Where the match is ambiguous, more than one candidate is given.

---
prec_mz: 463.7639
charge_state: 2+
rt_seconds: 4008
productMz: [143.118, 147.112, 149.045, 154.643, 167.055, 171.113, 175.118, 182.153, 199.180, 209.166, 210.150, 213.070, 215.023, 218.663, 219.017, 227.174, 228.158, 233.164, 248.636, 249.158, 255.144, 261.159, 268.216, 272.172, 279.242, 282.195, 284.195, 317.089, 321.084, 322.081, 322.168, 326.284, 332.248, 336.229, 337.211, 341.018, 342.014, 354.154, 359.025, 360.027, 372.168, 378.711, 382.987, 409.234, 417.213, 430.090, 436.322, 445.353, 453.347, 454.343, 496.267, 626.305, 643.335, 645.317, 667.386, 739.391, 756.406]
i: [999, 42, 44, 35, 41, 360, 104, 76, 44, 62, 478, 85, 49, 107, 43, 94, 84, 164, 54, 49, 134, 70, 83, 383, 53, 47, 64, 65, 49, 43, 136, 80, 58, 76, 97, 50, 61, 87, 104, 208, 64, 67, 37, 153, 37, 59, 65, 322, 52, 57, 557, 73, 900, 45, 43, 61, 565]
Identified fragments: y1 175.118, y2 272.172, y3 409.234, y4 496.267, y4++ 248.636, y5 643.335, y5++ 322.168, y6 756.406, y6++ 378.711, b2 171.113, b3 284.195, y2-NH3 255.144, y5-NH3 626.305, y6-NH3 739.391, a2 143.118, IL-CO internal 199.180, IL internal 227.174, LF-CO internal 233.164, LF internal 261.159, FSH-H2O internal 354.154, FSH internal 372.168
Rank 1: GILFSHPR (confidence 99%)
Molecular formula: C43H67N13O10 | Error: -0.1 ppm | Matched intensity: 63% | Bond coverage: 6 of 7 | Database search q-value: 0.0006 | Species: Homo sapiens | Observed mass: 925.513 Da | Specificity: one end was not made by the enzyme

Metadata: Source organism: Homo sapiens. The study compares the proteome of whole ejaculate with the proteomes of seminal plasma and spermatozoa separated from the same ejaculate. The aim is to judge whether ejaculate can serve as a simple specimen for protein markers of male fertility. Semen came from three healthy normozoospermic fertile donors; each fraction was measured by label-free shotgun proteomics with technical replicate injections. Recorded for this sample: material: spermatozoa; clinical group: healthy normozoospermic fertile. Digest: trypsin. Data acquired on Q Exactive HF.